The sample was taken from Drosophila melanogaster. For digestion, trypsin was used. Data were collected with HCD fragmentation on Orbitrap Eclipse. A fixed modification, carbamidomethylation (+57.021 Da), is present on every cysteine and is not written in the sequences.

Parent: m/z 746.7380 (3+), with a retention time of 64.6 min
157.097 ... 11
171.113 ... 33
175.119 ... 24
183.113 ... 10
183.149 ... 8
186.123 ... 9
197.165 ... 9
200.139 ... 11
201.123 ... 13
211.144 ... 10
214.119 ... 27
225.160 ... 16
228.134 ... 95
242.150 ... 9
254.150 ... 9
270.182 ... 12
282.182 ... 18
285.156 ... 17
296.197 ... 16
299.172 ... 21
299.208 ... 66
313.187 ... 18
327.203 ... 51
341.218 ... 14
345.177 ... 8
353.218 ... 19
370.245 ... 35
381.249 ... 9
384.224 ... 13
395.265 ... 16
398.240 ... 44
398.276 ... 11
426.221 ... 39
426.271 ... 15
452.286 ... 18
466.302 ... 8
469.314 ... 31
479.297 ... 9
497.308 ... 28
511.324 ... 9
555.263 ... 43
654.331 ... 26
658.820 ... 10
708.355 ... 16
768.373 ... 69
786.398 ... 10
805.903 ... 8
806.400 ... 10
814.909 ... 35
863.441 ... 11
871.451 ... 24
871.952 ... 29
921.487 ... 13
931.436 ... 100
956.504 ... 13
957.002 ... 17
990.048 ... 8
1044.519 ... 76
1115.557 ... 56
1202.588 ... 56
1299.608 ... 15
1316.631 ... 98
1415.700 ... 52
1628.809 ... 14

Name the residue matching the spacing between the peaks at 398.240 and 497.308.
The step is 99.068; valine (V) has residue mass 99.068 and matches it.

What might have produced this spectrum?
GLGVAVLGGVVNSALYNVEGGHR (firm)

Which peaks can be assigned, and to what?
931.436: y8
1316.631: y12
228.134: b3
1044.519: y9
768.373: y7
299.208: a4
1115.557: y10
1202.588: y11
1415.700: y13
327.203: b4
398.240: b5
555.263: y5
426.221: y4
370.245: a5
814.909: y16++
171.113: b2
469.314: a6
871.952: y17++ iso1
497.308: b6
214.119: internal VN
654.331: y6
871.451: y17++
175.119: y1
313.187: internal VVN
957.002: y19++ iso1
708.355: y13++
1299.608: y12-NH3
341.218: internal LGVA
1628.809: y16
956.504: y19++
270.182: internal LGV
200.139: a3
157.097: internal GV
806.400: y16-NH3++
786.398: y15++
658.820: y12++
186.123: internal VN-CO
479.297: b6-H2O
805.903: y16-H2O++

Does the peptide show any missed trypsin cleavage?
Missed cleavages: none.

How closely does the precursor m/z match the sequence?
The theoretical m/z is 746.7378, which gives an error of +0.2 ppm.